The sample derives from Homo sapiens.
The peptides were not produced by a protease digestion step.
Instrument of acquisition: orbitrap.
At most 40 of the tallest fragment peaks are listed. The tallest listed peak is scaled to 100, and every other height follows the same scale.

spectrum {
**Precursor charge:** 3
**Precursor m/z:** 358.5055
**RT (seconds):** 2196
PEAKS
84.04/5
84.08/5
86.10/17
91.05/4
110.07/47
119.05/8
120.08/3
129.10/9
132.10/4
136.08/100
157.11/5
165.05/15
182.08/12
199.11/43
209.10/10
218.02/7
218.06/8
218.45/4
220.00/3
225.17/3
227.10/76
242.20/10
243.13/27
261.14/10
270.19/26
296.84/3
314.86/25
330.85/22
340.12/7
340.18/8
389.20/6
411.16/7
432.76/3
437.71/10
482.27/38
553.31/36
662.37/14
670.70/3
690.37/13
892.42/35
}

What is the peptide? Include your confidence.
RLPDAHSDY (confident)

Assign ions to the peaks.
86.10 is L/I immonium, 110.07 is H immonium, 136.08 is Y immonium, 182.08 is y(1), 209.10 is int AH, 242.20 is a(2), 270.19 is b(2), 340.12 is int HSD, 389.20 is b(7)++, 411.16 is int DAHS, 437.71 is b(8)-H2O++, 482.27 is b(4), 553.31 is b(5), 662.37 is a(6), 690.37 is b(6), 892.42 is b(8)

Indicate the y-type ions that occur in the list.
y1.

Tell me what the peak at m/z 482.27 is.
That peak, m/z 482.27, is b(4): the first 4 residues (RLPD), charge 1+.

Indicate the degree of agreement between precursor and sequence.
The calculated m/z comes out at 358.5052, for an error of +0.8 ppm.

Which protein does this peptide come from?
RNA-binding protein 14 (RBM14, Q96PK6), residues 637 to 645.